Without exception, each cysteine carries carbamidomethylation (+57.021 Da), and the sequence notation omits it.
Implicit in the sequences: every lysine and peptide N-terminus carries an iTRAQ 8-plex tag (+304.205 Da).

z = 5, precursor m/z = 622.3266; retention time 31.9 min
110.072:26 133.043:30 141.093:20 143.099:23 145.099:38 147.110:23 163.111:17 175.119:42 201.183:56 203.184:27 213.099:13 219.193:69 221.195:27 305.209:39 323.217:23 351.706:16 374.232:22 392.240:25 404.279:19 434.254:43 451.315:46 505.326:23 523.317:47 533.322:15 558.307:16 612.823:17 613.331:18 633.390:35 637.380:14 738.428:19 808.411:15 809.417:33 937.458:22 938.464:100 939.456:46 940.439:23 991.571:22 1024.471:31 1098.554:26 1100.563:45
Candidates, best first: {"SLQCASDGLCQCKPGVTGEK": "highly likely"}
Modifications: only the fixed ones
Theoretical neutral mass: 3106.5978 Da
Error: -0.4 ppm
Matched intensity: 23%
Cleavages seen: 7 of 19
Organism: Penaeus vannamei
Precursor neutral mass: 3106.597 Da
Order not fixed by the main ion series: C4-K13, P14-V16, G18-E19
Peaks accounted for:
* 133.043 = imm C(cam)
* 305.209 = cleaved tag
* 392.240 = b1
* 451.315 = y1
* 505.326 = b2
* 633.390 = b3
* 637.380 = y3
* 738.428 = y4
* 991.571 = y7
* 1098.554 = b14-H2O^2

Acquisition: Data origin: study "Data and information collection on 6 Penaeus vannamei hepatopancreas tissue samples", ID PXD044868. Sample organism: Penaeus vannamei. Sample conditions: material: hepatopancreas; treatment: white spot syndrome virus infection; time: 12 h post infection. Digestion enzyme: trypsin. Spectrometer: Q Exactive HF.